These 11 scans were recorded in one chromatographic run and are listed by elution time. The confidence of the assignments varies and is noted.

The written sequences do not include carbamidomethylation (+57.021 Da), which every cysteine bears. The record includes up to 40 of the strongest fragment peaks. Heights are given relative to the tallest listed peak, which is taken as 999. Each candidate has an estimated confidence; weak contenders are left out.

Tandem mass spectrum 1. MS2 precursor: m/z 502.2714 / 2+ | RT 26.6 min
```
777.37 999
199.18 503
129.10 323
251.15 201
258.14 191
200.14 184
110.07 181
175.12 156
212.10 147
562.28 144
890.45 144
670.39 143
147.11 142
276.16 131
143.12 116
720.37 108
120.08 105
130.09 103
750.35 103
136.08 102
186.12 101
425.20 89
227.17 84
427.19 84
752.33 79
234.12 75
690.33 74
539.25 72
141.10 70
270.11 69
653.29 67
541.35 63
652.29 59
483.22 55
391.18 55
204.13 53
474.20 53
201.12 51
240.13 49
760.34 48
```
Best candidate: IISQCLNR
Confidence in the match: near certain, 99%
Peaks accounted for: y1 at 175.12; a2 at 199.18; b2 at 227.17; y4 at 562.28; y5 at 690.33; y6-NH3 at 760.34; y6 at 777.37; y7 at 890.45

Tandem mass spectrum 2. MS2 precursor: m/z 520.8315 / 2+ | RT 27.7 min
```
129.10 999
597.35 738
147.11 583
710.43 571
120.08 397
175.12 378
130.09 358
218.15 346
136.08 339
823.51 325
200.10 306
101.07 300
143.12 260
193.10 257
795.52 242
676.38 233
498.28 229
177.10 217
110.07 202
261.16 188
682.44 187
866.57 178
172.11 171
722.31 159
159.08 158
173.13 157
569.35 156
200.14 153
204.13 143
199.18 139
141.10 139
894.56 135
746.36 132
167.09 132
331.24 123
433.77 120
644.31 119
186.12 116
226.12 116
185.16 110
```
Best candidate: RNLNVILAK
Confidence in the match: near certain, 99%
Peaks accounted for: y1-H2O at 129.10; y1-NH3 at 130.09; y1 at 147.11; y2-H2O at 200.14; y2 at 218.15; y3 at 331.24; b4 at 498.28; a5 at 569.35; b5 at 597.35; a6 at 682.44; b6 at 710.43; a7 at 795.52; b7 at 823.51

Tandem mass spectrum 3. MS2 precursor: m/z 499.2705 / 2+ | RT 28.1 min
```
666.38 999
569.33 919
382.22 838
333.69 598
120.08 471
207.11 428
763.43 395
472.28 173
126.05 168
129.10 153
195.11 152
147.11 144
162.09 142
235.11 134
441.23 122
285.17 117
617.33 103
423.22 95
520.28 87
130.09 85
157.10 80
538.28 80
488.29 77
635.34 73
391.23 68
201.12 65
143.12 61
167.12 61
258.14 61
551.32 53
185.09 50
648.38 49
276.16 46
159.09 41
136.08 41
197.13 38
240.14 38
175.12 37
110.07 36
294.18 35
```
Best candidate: FSPPPPVEK
Confidence in the match: near certain, 99%
Peaks accounted for: imm. F at 120.08; y1-H2O at 129.10; y1-NH3 at 130.09; y1 at 147.11; internal-SP-CO at 157.10; internal-PP-CO at 167.12; internal-SP at 185.09; internal-PP at 195.11; internal-PV at 197.13; a2 at 207.11; b2 at 235.11; y2-H2O at 258.14; y2 at 276.16; y5^2 at 285.17; internal-PPV at 294.18; y6^2 at 333.69; y7^2 at 382.22; internal-PPPV at 391.23; internal-PPVE at 423.22; y4 at 472.28; internal-PPPPV at 488.29; internal-PPPVE at 520.28; y5-H2O at 551.32; y5 at 569.33; internal-PPPPVE at 617.33; y6-H2O at 648.38; y6 at 666.38; y7 at 763.43

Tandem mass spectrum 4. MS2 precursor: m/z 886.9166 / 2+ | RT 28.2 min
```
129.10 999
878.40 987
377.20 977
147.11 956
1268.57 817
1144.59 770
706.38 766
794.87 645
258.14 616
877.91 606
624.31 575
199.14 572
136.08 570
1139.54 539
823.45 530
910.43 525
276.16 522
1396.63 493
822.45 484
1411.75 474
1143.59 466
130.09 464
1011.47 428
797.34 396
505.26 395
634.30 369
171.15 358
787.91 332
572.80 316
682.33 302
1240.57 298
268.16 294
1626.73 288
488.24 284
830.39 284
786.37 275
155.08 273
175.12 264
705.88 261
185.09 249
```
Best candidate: (ac)-AAPEDRDLTQEQTEK
Confidence in the match: near certain, 99%
Peaks accounted for: y1-H2O at 129.10; y1-NH3 at 130.09; y1 at 147.11; b2 at 185.09; y2-H2O at 258.14; y2 at 276.16; y3 at 377.20; y4-NH3 at 488.24; y4 at 505.26; y10^2 at 624.31; y5 at 634.30; y13-NH3^2 at 786.37; y13^2 at 794.87; b7 at 797.34; y14^2 at 830.39; p-H2O^2 at 877.91; p-NH3^2 at 878.40; b8 at 910.43; b9 at 1011.47; b10 at 1139.54; a11 at 1240.57; b11 at 1268.57; b12 at 1396.63; b14 at 1626.73

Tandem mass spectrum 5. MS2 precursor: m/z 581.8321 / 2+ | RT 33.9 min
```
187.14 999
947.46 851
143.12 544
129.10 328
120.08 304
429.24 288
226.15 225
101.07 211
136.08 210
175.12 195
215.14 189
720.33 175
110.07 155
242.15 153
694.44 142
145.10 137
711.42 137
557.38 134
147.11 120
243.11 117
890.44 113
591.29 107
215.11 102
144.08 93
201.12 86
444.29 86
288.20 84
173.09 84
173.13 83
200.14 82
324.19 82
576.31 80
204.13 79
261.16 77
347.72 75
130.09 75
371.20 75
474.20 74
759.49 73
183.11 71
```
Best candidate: (pyro)-QVLQLQVSHK
Confidence in the match: very likely, 90%
Peaks accounted for: imm. Q at 101.07; imm. H at 110.07; y1-H2O at 129.10; y1-NH3 at 130.09; y1 at 147.11; a2 at 183.11; b3 at 324.19; y3 at 371.20; y6 at 711.42

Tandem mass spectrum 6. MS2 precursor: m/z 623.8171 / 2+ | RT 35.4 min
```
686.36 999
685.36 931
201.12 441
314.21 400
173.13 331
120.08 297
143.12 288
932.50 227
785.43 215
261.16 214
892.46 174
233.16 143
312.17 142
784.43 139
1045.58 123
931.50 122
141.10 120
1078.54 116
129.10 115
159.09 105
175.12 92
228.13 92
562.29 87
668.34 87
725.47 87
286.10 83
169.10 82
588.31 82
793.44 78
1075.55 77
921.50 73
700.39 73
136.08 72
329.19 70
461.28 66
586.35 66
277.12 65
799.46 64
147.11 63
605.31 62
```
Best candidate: APWSSLSIEEK
Confidence in the match: very likely, 90%
Peaks accounted for: y1-H2O at 129.10; a2 at 141.10; y1 at 147.11; imm. W at 159.09; b2 at 169.10; y10^2 at 588.31; y5 at 605.31; y6-H2O at 700.39; y8 at 892.46; y9 at 1078.54

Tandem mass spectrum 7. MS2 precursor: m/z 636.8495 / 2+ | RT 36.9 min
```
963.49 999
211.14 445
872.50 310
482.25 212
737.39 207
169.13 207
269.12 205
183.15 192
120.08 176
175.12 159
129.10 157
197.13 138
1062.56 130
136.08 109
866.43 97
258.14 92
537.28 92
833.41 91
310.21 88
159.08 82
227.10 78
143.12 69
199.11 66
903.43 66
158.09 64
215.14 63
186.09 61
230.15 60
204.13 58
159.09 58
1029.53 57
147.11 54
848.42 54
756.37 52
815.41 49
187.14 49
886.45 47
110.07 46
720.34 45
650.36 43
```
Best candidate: LPVPESISGFAR
Confidence in the match: near certain, 99%
Peaks accounted for: imm. F at 120.08; y1-NH3 at 158.09; internal-PV-CO at 169.13; y1 at 175.12; a2 at 183.15; internal-PV at 197.13; internal-PE-CO at 199.11; b2 at 211.14; internal-PE at 227.10; internal-ISG at 258.14; b3 at 310.21; y9^2 at 482.25; y5 at 537.28; y6 at 650.36; y7 at 737.39; y8 at 866.43; y9 at 963.49; y10 at 1062.56

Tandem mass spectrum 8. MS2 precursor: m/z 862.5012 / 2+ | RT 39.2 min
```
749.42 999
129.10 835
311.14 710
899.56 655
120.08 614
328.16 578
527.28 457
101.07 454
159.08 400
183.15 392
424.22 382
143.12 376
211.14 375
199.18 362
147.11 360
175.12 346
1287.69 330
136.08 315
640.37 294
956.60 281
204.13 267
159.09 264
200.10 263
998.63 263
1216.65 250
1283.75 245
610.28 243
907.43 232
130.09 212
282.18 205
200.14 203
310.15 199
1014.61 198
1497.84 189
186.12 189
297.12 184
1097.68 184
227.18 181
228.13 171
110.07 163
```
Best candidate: LLPLASDEALIRDVAK
Confidence in the match: very likely, 90%
Peaks accounted for: y1-H2O at 129.10; y1-NH3 at 130.09; y1 at 147.11; a2 at 199.18; y2-H2O at 200.14; b2 at 227.18; internal-PLA at 282.18; y14^2 at 749.42; y9 at 1014.61; y11 at 1216.65; y12 at 1287.69; y14 at 1497.84

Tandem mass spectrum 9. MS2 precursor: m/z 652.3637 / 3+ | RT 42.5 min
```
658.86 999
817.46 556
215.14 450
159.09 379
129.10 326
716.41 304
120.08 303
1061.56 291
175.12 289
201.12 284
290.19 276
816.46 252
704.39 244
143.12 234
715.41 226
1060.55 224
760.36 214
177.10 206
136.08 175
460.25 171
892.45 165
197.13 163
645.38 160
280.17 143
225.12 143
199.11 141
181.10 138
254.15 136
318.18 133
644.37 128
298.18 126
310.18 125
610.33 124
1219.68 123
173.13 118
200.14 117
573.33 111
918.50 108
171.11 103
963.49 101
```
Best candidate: DLPTVLPPGFTIGAICKR
Confidence in the match: very likely, 90%
Peaks accounted for: imm. F at 120.08; y1 at 175.12; a2 at 201.12; a3 at 298.18; y11^2 at 610.33; y12^2 at 658.86; y6 at 704.39; y13^2 at 715.41; y7 at 817.46; y8 at 918.50; y11 at 1219.68
Probably mixed in: ELGWTAALGLDR (2+, m/z 651.34): y4 at 460.25; y5 at 573.33; y6 at 644.37; y8 at 816.46

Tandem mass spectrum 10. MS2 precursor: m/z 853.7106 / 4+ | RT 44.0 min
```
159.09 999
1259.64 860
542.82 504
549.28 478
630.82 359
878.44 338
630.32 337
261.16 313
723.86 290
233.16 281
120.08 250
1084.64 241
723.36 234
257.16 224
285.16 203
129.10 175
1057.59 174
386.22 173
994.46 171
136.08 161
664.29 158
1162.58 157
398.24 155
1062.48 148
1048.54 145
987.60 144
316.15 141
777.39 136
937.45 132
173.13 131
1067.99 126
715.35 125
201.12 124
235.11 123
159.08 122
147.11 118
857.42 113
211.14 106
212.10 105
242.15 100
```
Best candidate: LAGAWASEAYSPQGLKPLVSTEAPPIIFATPTK
Confidence in the match: toss-up, 60%
Peaks accounted for: imm. F at 120.08; y1-H2O at 129.10; imm. Y at 136.08; y1 at 147.11; imm. W at 159.09; b3 at 242.15; y10^2 at 542.82; b9 at 857.42; y9 at 987.60; y10 at 1084.64
Probably mixed in: IFWPNGLTIDYPNR (2+, m/z 853.44): b2 at 261.16; y3 at 386.22; y4 at 549.28; y6 at 777.39; y7 at 878.44; y9 at 1048.54; y10 at 1162.58; y11 at 1259.64

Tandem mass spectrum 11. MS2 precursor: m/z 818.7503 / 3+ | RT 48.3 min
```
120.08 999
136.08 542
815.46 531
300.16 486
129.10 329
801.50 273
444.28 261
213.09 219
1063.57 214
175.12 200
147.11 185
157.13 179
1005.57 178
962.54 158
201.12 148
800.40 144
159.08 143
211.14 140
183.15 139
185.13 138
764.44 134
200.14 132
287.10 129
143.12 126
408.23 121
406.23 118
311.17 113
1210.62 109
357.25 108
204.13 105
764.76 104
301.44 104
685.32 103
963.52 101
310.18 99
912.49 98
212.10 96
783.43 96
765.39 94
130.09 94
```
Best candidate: ALDLPSSGEGVAFFTFPNVVSATK
Confidence in the match: very likely, 90%
Peaks accounted for: imm. F at 120.08; y1-H2O at 129.10; y1-NH3 at 130.09; y1 at 147.11; a2 at 157.13; internal-SA at 159.08; internal-LP-CO at 183.15; b2 at 185.13; internal-LP at 211.14; internal-PN at 212.10; b3 at 300.16; internal-PNV at 311.17; y4 at 406.23; y8^2 at 408.23; y8 at 815.46; y9 at 962.54; y10 at 1063.57; y11 at 1210.62

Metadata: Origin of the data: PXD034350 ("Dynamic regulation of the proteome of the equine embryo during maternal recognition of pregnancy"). The origin of the sample is Equus caballus. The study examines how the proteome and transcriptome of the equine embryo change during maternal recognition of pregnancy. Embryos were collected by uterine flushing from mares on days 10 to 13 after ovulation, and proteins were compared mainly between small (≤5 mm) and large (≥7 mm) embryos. The sample: material: embryo (conceptus). The digest was prepared with trypsin. Acquired on Q Exactive HF with HCD.